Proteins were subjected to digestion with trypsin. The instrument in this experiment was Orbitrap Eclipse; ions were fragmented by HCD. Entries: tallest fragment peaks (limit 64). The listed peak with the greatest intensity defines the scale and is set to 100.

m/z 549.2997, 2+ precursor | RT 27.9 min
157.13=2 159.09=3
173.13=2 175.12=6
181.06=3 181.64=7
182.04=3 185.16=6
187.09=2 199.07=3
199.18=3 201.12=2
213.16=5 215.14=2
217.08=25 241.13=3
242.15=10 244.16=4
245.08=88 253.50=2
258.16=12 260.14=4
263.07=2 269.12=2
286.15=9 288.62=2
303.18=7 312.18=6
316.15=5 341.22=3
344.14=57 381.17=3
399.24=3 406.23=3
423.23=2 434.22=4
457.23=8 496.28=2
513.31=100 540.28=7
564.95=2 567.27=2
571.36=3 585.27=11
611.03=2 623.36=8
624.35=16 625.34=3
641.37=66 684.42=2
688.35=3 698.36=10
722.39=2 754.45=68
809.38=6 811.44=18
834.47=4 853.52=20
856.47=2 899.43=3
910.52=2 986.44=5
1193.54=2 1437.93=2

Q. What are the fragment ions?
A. 175.12 = y1; 185.16 = int VI-28; 213.16 = int VI; 217.08 = a2; 242.15 = int IQ; 245.08 = b2; 303.18 = y3; 316.15 = a3; 341.22 = int VIQ; 344.14 = b3; 457.23 = b4; 496.28 = y5-17; 513.31 = y5; 567.27 = b5-18; 624.35 = y6-17; 641.37 = y6; 754.45 = y7; 853.52 = y8

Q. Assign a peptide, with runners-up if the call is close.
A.
- DEVIQPIGAR (99%)

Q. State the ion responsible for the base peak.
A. m/z 513.31 = y5; the last 5 residues (PIGAR), charge 1+.

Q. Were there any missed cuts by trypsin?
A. None present.

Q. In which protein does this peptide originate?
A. Myosin tail region-interacting protein MTI1 (BBC1, P47068), residues 1036 to 1045.

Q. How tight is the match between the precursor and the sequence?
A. Theory gives m/z 549.3011; the error is then -2.6 ppm.